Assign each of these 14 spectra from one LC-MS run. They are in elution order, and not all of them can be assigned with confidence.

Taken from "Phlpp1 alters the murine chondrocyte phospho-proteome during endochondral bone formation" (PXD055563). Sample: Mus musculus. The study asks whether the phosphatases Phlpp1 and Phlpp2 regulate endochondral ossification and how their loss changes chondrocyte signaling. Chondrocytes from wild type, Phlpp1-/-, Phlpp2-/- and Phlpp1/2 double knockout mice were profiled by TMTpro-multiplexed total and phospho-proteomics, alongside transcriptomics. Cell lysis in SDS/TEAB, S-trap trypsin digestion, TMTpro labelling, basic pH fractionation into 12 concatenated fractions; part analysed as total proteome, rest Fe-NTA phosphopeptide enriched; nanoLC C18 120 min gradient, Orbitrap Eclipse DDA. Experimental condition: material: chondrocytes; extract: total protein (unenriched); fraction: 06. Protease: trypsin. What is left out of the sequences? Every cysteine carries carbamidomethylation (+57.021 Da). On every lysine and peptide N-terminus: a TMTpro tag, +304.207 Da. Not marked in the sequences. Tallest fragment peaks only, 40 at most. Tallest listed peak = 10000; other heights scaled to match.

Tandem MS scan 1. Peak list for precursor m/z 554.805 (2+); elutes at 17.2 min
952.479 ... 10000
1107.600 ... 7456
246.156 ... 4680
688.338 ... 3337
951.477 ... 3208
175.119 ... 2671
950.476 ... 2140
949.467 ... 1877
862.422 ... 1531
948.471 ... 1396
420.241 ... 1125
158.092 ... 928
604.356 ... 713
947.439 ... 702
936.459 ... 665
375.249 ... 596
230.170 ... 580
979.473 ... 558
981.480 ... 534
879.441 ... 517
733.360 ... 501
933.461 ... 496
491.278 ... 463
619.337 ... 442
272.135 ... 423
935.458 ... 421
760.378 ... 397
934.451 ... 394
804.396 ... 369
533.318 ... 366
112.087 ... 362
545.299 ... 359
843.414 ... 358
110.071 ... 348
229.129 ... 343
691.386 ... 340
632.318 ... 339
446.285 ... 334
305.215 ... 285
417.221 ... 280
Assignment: AASASQGGR
Estimated confidence: 35%
Alternatives: ASQTQNR (30%); AQTSQGGR (20%)
Precursor neutral mass: 1107.595 Da
Matched peaks (top candidate):
m/z 112.09: R-NH3 immonium
m/z 158.09: y1-NH3
m/z 175.12: y1
m/z 272.14: y3-NH3
m/z 305.22: whole tag
m/z 417.22: y4
m/z 733.36: y8
Probable co-eluting peptide: DAQQDAR [z=2] - y2 246.16, b2 491.28, b3 619.34, y6 688.34, b5 862.42, b6 933.46

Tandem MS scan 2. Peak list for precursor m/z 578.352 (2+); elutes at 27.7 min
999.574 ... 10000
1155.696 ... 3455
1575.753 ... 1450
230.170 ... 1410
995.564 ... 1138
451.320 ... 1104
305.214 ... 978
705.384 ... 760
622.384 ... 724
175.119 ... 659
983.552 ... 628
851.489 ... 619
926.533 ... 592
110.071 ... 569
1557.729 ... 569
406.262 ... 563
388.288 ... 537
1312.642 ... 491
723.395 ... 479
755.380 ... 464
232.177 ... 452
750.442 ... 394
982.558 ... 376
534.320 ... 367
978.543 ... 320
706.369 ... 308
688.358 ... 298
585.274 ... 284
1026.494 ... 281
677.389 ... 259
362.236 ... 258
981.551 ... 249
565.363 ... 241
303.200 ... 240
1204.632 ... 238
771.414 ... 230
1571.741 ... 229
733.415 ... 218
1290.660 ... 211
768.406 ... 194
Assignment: unknown
Precursor neutral mass: 1154.689 Da
Part of the spectrum fits: DREAAEGLGSHER [z=3] - y1 175.12, y5 585.27, b3 705.38, y7 755.38, y10 1026.49, b10 1290.66

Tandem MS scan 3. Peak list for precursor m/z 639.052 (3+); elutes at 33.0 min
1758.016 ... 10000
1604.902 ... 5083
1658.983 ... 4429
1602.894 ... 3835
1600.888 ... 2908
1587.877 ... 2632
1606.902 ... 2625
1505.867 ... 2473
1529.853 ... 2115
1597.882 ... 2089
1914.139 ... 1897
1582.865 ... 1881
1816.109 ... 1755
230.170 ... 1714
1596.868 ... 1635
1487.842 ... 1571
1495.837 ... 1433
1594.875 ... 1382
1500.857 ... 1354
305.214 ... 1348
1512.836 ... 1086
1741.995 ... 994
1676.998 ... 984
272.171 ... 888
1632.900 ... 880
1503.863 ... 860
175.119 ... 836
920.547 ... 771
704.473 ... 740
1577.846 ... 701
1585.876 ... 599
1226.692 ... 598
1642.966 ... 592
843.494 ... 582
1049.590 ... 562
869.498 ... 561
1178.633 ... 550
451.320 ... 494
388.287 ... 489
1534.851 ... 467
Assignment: KEESEKPR
Estimated confidence: 90%
PTMs: only the fixed ones; Precursor neutral mass: 1914.134 Da
Matched peaks:
m/z 175.12: y1
m/z 272.17: y2
m/z 305.21: whole tag
m/z 704.47: y3
m/z 920.55: y5
m/z 1049.59: y6
m/z 1178.63: y7

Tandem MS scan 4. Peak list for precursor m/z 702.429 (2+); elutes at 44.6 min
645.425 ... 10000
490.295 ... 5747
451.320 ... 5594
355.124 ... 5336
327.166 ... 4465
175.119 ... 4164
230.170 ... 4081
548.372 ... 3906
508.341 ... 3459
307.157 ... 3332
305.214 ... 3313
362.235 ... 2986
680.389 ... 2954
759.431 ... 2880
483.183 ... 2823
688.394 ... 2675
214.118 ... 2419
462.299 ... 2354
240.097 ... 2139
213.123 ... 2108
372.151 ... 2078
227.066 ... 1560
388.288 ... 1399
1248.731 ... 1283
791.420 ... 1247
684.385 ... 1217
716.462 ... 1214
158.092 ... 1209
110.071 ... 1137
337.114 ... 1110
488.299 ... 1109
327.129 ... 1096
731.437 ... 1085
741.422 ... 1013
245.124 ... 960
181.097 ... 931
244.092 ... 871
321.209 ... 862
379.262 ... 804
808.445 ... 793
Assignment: GQPTAPPK
Estimated confidence: 99%
PTMs: only the fixed ones; Precursor neutral mass: 1402.843 Da
Matched peaks:
m/z 305.21: whole tag
m/z 327.17: int(QPT)
m/z 362.24: b1
m/z 451.32: y1
m/z 462.30: a2
m/z 490.30: b2
m/z 548.37: y2
m/z 645.43: y3
m/z 688.39: b4
m/z 716.46: y4
m/z 731.44: a5
m/z 741.42: b5-H2O
m/z 759.43: b5

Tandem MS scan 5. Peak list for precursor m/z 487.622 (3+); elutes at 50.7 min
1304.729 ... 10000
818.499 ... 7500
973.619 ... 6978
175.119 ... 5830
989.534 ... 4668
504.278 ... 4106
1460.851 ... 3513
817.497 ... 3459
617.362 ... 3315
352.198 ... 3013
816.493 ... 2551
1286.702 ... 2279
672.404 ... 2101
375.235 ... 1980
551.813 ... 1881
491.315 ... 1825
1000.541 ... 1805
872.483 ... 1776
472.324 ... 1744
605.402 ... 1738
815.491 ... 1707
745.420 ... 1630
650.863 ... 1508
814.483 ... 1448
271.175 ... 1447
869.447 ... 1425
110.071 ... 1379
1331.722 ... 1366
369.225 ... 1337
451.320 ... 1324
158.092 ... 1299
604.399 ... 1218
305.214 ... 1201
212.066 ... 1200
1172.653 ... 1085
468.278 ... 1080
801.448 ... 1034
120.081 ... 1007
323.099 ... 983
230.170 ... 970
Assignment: RQAEAELALR
Estimated confidence: 99%
PTMs: only the fixed ones; Precursor neutral mass: 1459.844 Da
Matched peaks:
m/z 158.09: y1-NH3
m/z 175.12: y1
m/z 271.18: y2-NH3
m/z 305.21: whole tag
m/z 472.32: y4
m/z 551.81: b7 2+
m/z 672.40: y6
m/z 801.45: y7
m/z 872.48: y8
m/z 989.53: b6
m/z 1000.54: y9
m/z 1460.85: precursor

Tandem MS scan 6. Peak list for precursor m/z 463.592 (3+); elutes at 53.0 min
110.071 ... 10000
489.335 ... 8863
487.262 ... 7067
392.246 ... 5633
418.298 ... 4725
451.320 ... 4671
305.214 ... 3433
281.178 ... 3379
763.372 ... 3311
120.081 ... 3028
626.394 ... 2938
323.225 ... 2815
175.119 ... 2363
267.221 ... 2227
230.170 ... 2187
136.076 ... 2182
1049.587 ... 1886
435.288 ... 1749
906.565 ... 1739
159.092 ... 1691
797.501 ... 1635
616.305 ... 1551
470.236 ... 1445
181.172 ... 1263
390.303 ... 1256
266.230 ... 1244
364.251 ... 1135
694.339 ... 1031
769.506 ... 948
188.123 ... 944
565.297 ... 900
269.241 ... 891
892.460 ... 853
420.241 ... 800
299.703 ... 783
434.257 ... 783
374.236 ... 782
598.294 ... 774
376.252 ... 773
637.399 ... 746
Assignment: LAHFEPSQR
Estimated confidence: 99%
PTMs: only the fixed ones; Precursor neutral mass: 1387.754 Da
Matched peaks:
m/z 110.07: H immonium
m/z 120.08: F immonium
m/z 175.12: y1
m/z 305.21: whole tag
m/z 390.30: a1
m/z 418.30: b1
m/z 470.24: y4-NH3
m/z 487.26: y4
m/z 489.34: b2
m/z 598.29: y5-H2O
m/z 616.31: y5
m/z 626.39: b3
m/z 763.37: y6

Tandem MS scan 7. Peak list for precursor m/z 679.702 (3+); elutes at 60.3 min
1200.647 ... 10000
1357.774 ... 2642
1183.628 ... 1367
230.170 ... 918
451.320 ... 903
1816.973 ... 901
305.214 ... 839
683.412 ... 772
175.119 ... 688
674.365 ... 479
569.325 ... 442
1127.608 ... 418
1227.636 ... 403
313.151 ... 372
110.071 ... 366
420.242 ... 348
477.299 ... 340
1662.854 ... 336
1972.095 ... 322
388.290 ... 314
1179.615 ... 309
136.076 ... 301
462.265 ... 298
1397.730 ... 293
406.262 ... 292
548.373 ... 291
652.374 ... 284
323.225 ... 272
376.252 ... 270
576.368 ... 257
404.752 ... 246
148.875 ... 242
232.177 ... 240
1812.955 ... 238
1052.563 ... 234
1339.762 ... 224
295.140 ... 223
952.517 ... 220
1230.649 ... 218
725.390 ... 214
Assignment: ATVM(+15.99)LYDDSNKR
Estimated confidence: 90%
PTMs: oxidation on M4; Precursor neutral mass: 2036.084 Da
Matched peaks:
m/z 136.08: Y immonium
m/z 175.12: y1
m/z 305.21: whole tag
m/z 376.25: b1
m/z 404.75: y4 2+
m/z 462.27: y5 2+
m/z 477.30: b2
m/z 548.37: a3
m/z 576.37: b3
m/z 1397.73: y9-CH4SO

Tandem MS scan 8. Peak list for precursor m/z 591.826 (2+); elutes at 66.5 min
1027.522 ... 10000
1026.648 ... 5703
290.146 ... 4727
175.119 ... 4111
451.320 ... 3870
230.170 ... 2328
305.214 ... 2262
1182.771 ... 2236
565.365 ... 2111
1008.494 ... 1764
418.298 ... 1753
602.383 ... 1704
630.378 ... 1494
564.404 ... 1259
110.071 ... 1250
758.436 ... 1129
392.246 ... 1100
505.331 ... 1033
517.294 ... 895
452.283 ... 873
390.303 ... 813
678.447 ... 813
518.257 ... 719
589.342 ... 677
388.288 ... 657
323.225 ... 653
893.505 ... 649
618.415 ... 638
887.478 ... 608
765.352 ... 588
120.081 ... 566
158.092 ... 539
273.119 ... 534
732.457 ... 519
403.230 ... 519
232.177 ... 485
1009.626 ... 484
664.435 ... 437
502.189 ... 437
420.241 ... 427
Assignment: IFVNDDR
Estimated confidence: 99%
PTMs: only the fixed ones; Precursor neutral mass: 1181.637 Da
Matched peaks:
m/z 120.08: F immonium
m/z 158.09: y1-NH3
m/z 175.12: y1
m/z 273.12: y2-NH3
m/z 290.15: y2
m/z 305.21: whole tag
m/z 390.30: a1
m/z 418.30: b1
m/z 502.19: y4-NH3
m/z 565.37: b2
m/z 664.44: b3
m/z 765.35: y6
m/z 893.51: b5

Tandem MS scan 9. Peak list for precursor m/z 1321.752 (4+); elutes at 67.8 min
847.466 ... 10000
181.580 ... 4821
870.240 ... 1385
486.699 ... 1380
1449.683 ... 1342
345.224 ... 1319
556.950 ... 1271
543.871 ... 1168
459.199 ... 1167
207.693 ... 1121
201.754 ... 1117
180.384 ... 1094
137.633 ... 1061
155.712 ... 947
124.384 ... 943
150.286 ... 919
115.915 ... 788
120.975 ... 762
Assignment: no peptide assigned
Precursor neutral mass: 5282.979 Da

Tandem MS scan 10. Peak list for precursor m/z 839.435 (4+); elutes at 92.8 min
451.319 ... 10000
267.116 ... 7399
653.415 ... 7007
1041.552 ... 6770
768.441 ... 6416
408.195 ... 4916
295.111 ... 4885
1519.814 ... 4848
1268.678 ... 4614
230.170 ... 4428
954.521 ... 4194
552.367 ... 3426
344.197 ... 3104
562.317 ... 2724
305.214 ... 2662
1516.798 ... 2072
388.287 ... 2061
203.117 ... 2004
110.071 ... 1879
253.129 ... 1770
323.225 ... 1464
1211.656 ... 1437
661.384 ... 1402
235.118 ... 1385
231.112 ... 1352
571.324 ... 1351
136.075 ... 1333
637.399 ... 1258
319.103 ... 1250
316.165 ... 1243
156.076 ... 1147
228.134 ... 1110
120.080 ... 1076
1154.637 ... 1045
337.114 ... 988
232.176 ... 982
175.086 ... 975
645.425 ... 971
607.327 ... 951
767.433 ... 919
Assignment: none found
Precursor neutral mass: 3353.711 Da

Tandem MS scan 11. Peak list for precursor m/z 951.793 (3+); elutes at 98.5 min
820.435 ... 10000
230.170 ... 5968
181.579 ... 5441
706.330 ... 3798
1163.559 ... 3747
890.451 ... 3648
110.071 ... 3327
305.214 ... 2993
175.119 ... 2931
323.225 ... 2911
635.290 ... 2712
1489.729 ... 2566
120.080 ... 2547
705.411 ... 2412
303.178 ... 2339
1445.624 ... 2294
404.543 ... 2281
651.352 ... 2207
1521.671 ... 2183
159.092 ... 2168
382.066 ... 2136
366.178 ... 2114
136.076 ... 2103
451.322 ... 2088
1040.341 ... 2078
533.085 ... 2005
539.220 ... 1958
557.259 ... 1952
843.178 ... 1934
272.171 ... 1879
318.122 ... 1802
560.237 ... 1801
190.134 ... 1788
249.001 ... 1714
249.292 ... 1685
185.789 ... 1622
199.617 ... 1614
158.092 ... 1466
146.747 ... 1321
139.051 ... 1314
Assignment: GELTDPTGSGLDQDWSAIAATQCR
Estimated confidence: 90%
PTMs: only the fixed ones; Precursor neutral mass: 2852.357 Da
Matched peaks:
m/z 158.09: y1-NH3
m/z 159.09: W immonium
m/z 175.12: y1
m/z 305.21: whole tag
m/z 318.12: y2-NH3
m/z 635.29: y5
m/z 705.41: b4
m/z 706.33: y6
m/z 820.44: b5
m/z 890.45: y8
m/z 1163.56: y10
m/z 1521.67: y13

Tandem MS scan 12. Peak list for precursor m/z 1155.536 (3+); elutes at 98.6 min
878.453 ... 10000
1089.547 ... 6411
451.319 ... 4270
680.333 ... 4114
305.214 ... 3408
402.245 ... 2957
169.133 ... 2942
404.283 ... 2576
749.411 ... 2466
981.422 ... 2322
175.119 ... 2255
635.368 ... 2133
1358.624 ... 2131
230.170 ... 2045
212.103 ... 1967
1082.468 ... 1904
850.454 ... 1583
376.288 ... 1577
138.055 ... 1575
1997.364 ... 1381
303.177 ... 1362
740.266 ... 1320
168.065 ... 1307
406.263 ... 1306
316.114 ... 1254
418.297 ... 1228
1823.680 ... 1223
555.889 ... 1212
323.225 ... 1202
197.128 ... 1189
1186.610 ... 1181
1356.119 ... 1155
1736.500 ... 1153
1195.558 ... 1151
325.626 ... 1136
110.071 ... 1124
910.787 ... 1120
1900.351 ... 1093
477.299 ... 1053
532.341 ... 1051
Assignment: VSGSNEPNPVEEGFTEEYLTGEDYDVQR
Estimated confidence: 99%
PTMs: only the fixed ones; Precursor neutral mass: 3463.586 Da
Matched peaks:
m/z 169.13: int(PV-CO)
m/z 175.12: y1
m/z 197.13: int(PV)
m/z 212.10: int(PN)
m/z 303.18: y2
m/z 305.21: whole tag
m/z 316.11: int(EEG)
m/z 376.29: a1
m/z 402.25: y3
m/z 404.28: b1
m/z 635.37: b4
m/z 680.33: y5
m/z 749.41: b5
m/z 850.45: a6
m/z 878.45: b6
m/z 981.42: y8
m/z 1082.47: y9
m/z 1089.55: b8
m/z 1186.61: b9
m/z 1195.56: y10
m/z 1358.62: y11

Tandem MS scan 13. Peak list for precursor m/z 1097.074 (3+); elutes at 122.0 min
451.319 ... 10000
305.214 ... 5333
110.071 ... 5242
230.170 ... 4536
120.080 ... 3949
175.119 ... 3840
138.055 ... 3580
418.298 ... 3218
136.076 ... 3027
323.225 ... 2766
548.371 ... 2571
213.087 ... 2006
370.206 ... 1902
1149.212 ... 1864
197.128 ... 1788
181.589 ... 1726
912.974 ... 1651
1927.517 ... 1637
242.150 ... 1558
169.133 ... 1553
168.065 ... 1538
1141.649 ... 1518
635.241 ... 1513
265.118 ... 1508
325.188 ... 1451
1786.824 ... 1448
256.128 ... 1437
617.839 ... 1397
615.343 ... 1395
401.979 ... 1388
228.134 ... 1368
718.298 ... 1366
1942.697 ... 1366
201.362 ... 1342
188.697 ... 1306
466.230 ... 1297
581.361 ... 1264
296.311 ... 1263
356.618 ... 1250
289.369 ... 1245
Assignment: no reliable match
Precursor neutral mass: 3288.200 Da

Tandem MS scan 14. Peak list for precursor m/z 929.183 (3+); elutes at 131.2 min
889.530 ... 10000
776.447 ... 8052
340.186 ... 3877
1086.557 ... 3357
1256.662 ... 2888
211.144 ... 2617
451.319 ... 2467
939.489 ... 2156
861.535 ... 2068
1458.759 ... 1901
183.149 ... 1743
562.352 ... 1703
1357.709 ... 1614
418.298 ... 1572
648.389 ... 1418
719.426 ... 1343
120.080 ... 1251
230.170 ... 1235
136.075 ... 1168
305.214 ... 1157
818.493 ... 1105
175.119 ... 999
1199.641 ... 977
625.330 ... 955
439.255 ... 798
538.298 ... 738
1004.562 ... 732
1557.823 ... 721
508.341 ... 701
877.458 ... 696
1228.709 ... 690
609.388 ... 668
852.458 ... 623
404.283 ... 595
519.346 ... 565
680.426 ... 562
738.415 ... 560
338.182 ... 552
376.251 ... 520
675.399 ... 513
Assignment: LTEAGIPLEVTTGIFSNISSIYR
Estimated confidence: 99%
PTMs: only the fixed ones; Precursor neutral mass: 2784.527 Da
Matched peaks:
m/z 120.08: F immonium
m/z 136.08: Y immonium
m/z 175.12: y1
m/z 183.15: int(IP-CO)
m/z 211.14: int(IP)
m/z 305.21: whole tag
m/z 338.18: y2
m/z 340.19: int(PLE)
m/z 418.30: b1
m/z 439.26: int(PLEV)
m/z 519.35: b2
m/z 538.30: y4
m/z 625.33: y5
m/z 648.39: b3
m/z 719.43: b4
m/z 738.42: y6
m/z 776.45: b5
m/z 852.46: y7
m/z 861.54: a6
m/z 889.53: b6
m/z 939.49: y8
m/z 1086.56: y9
m/z 1199.64: y10
m/z 1228.71: b9
m/z 1256.66: y11
m/z 1357.71: y12
m/z 1458.76: y13
m/z 1557.82: y14